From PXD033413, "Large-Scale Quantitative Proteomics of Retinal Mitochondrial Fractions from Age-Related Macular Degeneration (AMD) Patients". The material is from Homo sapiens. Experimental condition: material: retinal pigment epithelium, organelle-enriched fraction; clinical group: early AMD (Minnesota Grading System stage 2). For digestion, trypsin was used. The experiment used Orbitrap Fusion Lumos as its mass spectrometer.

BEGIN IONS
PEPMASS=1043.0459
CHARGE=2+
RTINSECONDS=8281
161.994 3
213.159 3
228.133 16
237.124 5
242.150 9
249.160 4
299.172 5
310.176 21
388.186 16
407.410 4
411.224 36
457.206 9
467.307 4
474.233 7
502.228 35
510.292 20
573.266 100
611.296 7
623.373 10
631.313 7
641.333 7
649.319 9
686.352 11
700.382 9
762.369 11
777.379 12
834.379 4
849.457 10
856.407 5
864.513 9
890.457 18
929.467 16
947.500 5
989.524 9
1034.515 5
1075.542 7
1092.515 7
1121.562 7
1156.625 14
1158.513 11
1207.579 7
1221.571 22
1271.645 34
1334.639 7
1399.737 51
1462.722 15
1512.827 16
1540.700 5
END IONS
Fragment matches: y2 at 310.176; y3 at 411.224; y4 at 510.292; y5 at 623.373; y7 at 864.513; y9 at 1156.625; y10 at 1271.645; y11 at 1399.737; y11(2+) at 700.382; y12 at 1512.827; y14(2+) at 849.457; b3 at 388.186; b4 at 502.228; b5 at 573.266; b6 at 686.352; b8 at 929.467; b9 at 1092.515; b10 at 1221.571; b10(2+) at 611.296; b11 at 1334.639; b12 at 1462.722; a4 at 474.233; parent-NH3(2+) at 1034.515; internal-LV at 213.159; internal-IN at 228.133; internal-LQ at 242.150; internal-INA at 299.172
Peptide: (-17.03)-QYINAIKDYELQLVTYK
Confidence in the match: 99%
Chemical formula: C98H149N21O29 | Theoretical neutral mass: 2084.0830 Da | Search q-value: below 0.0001 | Organism: Homo sapiens | Residues whose order the peaks leave open: Q1-I3, Y16-K17